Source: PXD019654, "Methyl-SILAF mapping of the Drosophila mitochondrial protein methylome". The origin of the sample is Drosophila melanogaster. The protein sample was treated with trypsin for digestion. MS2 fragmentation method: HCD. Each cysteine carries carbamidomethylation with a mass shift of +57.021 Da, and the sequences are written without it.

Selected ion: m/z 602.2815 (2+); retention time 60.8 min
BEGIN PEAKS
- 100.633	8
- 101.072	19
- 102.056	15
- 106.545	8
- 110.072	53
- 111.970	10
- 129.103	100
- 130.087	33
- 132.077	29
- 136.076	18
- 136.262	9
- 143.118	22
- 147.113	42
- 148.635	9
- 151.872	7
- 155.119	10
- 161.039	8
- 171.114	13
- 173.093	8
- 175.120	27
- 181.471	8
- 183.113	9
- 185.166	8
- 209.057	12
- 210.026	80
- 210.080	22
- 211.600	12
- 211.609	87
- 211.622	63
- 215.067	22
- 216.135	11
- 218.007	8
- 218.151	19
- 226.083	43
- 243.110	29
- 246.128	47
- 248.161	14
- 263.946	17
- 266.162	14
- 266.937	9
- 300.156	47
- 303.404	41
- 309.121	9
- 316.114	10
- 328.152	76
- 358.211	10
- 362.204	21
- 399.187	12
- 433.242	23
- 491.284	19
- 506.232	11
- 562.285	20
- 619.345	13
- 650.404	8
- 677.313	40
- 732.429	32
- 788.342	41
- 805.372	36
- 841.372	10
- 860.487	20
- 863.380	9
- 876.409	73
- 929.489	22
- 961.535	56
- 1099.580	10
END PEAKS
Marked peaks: 147.113 (y1 +K), 248.161 (y2 +T), 362.204 (y3 +N), 433.242 (y4 +A), 562.285 (y5 +E), 677.313 (y6 +D), 805.372 (y7 +Q), 876.409 (y8 +A), 215.067 (b2 +[Formyl]-GE), 328.152 (b3 +L), 399.187 (b4 +A), 129.103 (y1-H2O), 130.087 (y1-NH3), 788.342 (y7-NH3), 300.156 (a3), 316.114 (int DEA), 101.072 (immonium Q), 102.056 (immonium E)
Peptide: [Formyl]-GELAQDEANTK
Probability correct: 0.90
PTMs: formylation on the N-terminus; Precursor error: +5.8 ppm; Matched intensity: 39%; Cleavages seen: 9 of 10; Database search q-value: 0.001; From protein: ATP synthase subunit gamma, mitochondrial (ATPsyngamma, O01666); Protein positions: 118-128